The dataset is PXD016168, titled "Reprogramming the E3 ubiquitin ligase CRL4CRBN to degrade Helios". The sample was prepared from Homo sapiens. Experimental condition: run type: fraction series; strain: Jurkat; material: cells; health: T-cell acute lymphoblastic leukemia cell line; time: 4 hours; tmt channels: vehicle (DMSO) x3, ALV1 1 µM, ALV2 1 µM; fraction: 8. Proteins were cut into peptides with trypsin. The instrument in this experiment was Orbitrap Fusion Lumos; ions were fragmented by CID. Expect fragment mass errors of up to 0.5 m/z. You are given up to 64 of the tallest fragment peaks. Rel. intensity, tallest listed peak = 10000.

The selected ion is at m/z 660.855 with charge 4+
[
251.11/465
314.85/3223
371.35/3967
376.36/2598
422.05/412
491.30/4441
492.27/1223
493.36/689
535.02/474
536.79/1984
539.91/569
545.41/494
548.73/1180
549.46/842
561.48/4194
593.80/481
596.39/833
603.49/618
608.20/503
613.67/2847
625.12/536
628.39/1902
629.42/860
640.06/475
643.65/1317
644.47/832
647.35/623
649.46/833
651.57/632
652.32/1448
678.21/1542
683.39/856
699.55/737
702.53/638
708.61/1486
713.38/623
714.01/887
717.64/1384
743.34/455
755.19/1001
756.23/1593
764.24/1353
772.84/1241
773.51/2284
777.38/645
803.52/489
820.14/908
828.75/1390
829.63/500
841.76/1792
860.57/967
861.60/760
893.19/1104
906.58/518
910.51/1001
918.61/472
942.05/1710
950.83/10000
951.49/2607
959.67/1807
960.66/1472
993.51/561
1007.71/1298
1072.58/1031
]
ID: (tmt)-ILFVTGVHEEATEEDIHDK(tmt)
Probability: 99%
Mods: a TMT 6/10/11-plex tag on the N-terminus and a TMT 6/10/11-plex tag on K19
Molecular formula: C112[13C]8H188N26[15N]2O38
Calculated monoisotopic mass: 2639.3848 Da
Explained intensity: 59%
Bonds covered: 15 of 18
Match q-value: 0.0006
Protein: RNA-binding protein 8A (RBM8A, Q9Y5S9)
Taxon: Homo sapiens
Observed mass: 2639.391 Da
Order not shown by the fragments: I1-F3, T12-E13
Peak identities: {"376.36": "y1", "491.30": "y2", "628.39": "y3", "314.85": "y3++", "371.35": "y4++", "708.61": "y10++", "772.84": "y11++", "841.76": "y12++", "561.48": "y12+++", "603.49": "b3", "702.53": "b4", "803.52": "b5", "860.57": "b6", "959.67": "b7", "678.21": "b10++", "713.38": "b11++", "828.75": "b13++", "893.19": "b14++", "950.83": "b15++", "717.64": "b17+++", "699.55": "y10-H2O++", "755.19": "b12-H2O++", "613.67": "b9++ or y14+++", "492.27": "y2 isotope", "629.42": "y3 isotope"}